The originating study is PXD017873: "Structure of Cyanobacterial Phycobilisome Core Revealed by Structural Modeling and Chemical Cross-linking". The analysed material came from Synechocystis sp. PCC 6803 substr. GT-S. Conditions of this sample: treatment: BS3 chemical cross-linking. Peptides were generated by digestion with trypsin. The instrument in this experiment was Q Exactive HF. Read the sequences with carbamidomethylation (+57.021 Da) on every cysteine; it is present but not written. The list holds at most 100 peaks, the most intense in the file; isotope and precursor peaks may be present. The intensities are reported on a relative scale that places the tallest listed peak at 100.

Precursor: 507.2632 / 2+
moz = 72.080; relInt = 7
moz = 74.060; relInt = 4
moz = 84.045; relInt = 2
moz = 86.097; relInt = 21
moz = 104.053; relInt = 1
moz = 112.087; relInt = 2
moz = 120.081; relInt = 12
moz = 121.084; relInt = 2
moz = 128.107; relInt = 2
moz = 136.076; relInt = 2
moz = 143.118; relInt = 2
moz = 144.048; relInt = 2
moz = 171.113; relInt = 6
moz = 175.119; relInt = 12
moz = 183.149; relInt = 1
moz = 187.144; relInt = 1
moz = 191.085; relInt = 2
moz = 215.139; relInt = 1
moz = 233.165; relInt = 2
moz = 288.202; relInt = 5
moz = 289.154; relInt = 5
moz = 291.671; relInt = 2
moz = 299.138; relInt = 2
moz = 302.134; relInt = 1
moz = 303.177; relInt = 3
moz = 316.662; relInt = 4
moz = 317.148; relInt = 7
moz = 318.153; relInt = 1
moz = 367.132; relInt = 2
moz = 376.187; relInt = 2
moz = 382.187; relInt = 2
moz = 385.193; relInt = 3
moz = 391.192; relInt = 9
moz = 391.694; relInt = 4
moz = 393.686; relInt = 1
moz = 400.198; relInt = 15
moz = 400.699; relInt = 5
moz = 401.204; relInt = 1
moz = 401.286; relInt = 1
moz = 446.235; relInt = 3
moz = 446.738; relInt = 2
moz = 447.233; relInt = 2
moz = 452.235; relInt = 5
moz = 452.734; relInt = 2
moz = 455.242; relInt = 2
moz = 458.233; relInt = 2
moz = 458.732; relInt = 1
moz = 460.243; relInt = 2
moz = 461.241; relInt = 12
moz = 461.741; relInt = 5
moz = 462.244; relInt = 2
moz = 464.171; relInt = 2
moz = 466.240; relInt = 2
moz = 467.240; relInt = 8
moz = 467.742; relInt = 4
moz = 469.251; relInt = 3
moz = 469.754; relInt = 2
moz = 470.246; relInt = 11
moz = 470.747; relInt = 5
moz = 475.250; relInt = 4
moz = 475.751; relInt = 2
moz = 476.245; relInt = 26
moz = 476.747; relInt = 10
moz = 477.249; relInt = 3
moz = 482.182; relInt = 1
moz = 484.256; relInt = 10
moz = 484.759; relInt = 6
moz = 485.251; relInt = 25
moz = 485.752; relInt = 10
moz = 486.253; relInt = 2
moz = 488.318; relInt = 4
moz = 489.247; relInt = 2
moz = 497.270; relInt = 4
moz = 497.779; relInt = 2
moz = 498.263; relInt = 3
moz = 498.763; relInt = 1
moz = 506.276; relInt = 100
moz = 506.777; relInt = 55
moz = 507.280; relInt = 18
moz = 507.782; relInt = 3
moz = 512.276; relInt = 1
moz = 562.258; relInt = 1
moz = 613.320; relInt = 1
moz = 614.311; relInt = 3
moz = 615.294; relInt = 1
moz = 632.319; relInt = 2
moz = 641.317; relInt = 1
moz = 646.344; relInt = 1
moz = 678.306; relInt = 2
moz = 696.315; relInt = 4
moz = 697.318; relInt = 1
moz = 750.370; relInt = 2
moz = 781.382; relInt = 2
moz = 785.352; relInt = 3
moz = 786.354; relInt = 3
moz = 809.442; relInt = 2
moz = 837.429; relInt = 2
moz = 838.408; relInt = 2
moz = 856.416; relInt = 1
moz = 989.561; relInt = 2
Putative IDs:
1. LTSAESLLR plus an aluminium ion in place of three protons (+23.958 Da), site not determined | 0.90
Source protein: Phycobilisome 32.1 kDa linker polypeptide, phycocyanin-associated, rod 2 (cpcC2, P73204) | Taxon: Synechocystis sp.
Ions assigned:
86.097,immonium L/I
400.198,y7²⁺
175.119,y1
391.192,y7-H2O²⁺
400.699,y7²⁺ isotope
288.202,y2
488.318,y4
74.060,immonium T
391.694,y7-H2O²⁺ isotope
498.263,parent-H2O²⁺
781.382,y7-H2O
112.087,immonium R-NH3
187.144,a2
641.317,y5
215.139,b2
401.286,y3
498.763,parent-H2O²⁺ isotope
401.204,y7²⁺ 2nd isotope